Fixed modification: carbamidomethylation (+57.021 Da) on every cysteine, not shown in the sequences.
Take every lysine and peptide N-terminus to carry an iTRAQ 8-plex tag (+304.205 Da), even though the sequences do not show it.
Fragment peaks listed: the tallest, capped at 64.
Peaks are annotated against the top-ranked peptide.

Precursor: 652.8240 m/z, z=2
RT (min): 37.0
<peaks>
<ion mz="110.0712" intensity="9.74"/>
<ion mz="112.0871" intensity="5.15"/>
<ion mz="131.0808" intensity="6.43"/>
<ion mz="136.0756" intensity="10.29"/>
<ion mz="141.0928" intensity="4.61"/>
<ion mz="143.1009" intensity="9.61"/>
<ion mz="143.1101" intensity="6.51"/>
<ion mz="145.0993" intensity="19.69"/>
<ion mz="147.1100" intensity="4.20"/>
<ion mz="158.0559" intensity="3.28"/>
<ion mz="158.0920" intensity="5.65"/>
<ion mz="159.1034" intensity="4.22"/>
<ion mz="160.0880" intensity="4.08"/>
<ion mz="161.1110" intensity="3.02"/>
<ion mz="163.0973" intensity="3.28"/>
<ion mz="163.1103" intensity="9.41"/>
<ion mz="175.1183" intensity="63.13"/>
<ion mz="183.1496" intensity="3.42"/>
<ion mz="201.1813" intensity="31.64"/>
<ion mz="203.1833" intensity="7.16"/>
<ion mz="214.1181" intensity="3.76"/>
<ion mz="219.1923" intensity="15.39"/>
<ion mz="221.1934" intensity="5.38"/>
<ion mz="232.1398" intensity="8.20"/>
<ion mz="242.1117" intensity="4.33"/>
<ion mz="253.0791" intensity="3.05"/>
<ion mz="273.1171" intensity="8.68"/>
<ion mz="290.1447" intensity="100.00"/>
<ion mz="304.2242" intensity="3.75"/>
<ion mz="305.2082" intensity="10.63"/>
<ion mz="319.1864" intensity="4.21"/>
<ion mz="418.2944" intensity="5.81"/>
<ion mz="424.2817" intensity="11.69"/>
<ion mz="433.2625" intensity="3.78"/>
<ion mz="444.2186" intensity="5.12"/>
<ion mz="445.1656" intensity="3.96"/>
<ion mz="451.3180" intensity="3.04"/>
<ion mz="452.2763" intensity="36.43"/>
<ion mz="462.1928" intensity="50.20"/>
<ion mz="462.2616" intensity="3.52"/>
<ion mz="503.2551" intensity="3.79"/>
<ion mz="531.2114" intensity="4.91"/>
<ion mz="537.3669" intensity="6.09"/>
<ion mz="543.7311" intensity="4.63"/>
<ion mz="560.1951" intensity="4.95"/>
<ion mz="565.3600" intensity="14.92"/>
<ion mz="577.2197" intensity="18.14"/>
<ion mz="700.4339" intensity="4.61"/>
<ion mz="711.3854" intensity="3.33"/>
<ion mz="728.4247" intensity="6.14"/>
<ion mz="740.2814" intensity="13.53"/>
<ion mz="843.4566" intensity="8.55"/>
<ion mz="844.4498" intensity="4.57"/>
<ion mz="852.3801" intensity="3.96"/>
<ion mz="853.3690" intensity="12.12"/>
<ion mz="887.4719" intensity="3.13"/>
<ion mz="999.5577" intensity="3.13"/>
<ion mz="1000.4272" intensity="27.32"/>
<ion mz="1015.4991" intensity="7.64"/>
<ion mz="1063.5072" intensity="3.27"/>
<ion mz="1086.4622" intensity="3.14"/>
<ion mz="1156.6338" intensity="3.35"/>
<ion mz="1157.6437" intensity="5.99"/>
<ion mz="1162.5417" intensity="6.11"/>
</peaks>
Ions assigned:
ion	m/z
y1+ +R	175.1183
y2+ +D	290.1447
y4+ +GD	462.1928
y5+ +N[Deamidated]	577.2197
y6+ +Y	740.2814
y7+ +L	853.3690
b1+ +F	452.2763
b2+ +L	565.3600
b3+ +Y	728.4247
b4+ +N[Deamidated]	843.4566
b6+ +GD	1015.4991
y1-NH3+	158.0920
y2-NH3+	273.1171
y4-NH3+	445.1656
y5-NH3+	560.1951
a1+	424.2817
a2+	537.3669
a3+	700.4339
imm R-NH3	112.0871
imm Y	136.0756
Peptide candidates: {"FLYN[Deamidated]GDDR": "firm, 99%"}
Mods: deamidation on N4
Calculated monoisotopic mass: 1303.6351 Da
Explained intensity: 57%
Bond coverage: 6 of 7
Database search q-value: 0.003
Residues the ladder does not order: G5-D6

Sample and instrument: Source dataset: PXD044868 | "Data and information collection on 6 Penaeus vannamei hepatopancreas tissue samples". Origin (species): Penaeus vannamei. Digestion: trypsin. Mass spectrometer: Q Exactive HF.